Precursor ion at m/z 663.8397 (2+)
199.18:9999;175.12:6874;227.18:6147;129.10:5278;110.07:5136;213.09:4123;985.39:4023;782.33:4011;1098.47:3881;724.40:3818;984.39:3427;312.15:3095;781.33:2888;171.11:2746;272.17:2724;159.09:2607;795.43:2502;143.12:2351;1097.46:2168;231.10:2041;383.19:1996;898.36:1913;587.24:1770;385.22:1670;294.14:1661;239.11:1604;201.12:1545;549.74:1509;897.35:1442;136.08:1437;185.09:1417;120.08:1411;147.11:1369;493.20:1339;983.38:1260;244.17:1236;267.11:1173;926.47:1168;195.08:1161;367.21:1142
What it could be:
  ETVAMAPLEHTK - 0.99
Theoretical neutral mass: 1325.6649 Da
Mass error: -0.1 ppm
Explained intensity: 31%
Bond coverage: 6 of 11
Protein match: Large ribosomal subunit protein uL29m (mrpl4, Q7S910)
Interpreted peaks: 147.11 [y_1+] | 385.22 [y_3+] | 724.40 [y_6+] | 795.43 [y_7+] | 926.47 [y_8+] | 231.10 [b_2+] | 129.10 [y_1-H2O+] | 367.21 [y_3-H2O+] | 213.09 [b_2-H2O+] | 312.15 [b_3-H2O+] | 383.19 [b_4-H2O+] | 110.07 [imm(H)]

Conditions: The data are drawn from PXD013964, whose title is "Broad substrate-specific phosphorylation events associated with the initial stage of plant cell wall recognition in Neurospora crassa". Taxon: Neurospora crassa. Conditions of this sample: strain: FGSC 2489; genotype: wild type; medium: Vogel's salts, pre-grown on 2% sucrose; treatment: glucomannodextrins; dose: 2 mM; time: 2 minute. Cleaved with trypsin. The experiment used Q Exactive as its mass spectrometer.